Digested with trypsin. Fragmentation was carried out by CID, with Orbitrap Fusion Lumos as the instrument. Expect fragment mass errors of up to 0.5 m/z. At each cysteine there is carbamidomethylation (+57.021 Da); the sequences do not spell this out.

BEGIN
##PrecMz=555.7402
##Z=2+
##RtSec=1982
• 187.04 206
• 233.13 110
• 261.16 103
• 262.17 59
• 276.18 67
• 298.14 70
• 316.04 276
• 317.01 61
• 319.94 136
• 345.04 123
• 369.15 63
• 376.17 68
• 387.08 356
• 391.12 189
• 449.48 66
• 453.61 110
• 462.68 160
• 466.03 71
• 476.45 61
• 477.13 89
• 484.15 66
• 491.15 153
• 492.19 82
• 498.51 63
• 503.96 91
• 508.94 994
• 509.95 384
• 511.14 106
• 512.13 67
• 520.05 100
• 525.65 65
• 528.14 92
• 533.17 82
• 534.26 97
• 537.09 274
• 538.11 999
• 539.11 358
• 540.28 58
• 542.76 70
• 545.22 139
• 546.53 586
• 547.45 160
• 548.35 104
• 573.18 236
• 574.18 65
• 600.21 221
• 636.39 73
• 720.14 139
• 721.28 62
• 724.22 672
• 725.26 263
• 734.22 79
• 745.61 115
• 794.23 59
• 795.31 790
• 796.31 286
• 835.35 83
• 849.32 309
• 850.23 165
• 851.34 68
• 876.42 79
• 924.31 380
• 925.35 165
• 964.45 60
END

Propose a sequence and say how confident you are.
WECPFDEK - probable

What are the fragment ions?
276.18 y2; 298.14 b2-H2O; 316.04 b2; 391.12 y3; 462.68 y7++; 538.11 y4; 539.11 y4 isotope; 546.53 precursor-H2O++; 573.18 b4; 574.18 b4 isotope; 720.14 b5; 721.28 b5 isotope; 795.31 y6; 796.31 y6 isotope; 835.35 b6; 924.31 y7; 925.35 y7 isotope

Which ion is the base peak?
m/z 538.11 is assigned as y4, that is, the last 4 residues (FDEK), charge 1+.

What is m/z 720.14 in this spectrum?
The identity of the m/z 720.14 peak is b5: the first 5 residues (WECPF), charge 1+.

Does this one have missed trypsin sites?
None present.

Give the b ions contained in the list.
b2, b4, b5 and b6.